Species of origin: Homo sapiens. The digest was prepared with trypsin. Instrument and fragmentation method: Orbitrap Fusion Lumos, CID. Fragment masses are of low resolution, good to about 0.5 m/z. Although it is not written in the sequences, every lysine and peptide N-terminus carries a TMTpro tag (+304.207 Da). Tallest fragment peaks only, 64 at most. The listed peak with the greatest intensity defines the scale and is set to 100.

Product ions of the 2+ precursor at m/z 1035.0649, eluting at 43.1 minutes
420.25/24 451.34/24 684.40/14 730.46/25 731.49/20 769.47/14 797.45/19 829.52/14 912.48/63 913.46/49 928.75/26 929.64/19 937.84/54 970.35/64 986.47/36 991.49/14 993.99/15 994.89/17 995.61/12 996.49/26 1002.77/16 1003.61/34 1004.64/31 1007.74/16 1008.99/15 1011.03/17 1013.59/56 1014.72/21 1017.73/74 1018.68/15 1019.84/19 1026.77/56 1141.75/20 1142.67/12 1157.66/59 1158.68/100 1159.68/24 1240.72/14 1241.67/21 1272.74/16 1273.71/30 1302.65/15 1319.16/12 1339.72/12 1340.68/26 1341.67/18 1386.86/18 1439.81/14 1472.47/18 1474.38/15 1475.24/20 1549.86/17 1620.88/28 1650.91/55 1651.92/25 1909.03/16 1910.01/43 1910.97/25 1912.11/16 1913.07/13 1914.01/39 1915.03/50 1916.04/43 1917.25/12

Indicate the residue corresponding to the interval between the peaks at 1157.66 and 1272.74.
The spacing of 115.08 matches aspartate (D), whose residue mass is 115.03.

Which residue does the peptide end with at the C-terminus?
Arginine [R].

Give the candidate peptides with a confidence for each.
DTYLDTQVVGQTGVIR
P(correct): 99%

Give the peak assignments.
mz,ion
730.46,y7
829.52,y8 +V
1157.66,y11 +TQV
1272.74,y12 +D
420.25,b1 +D
684.40,b3 +TY
797.45,b4 +L
912.48,b5 +D
1013.59,b6 +T
1240.72,b8 +QV
1339.72,b9 +V
995.61,b6-H2O
996.49,b6-NH3
769.47,a4
1014.72,b6 isotope

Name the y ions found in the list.
y7, y8, y11 and y12.

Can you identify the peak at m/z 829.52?
The signal at m/z 829.52 is annotated y8: the last 8 residues (VGQTGVIR), charge 1+.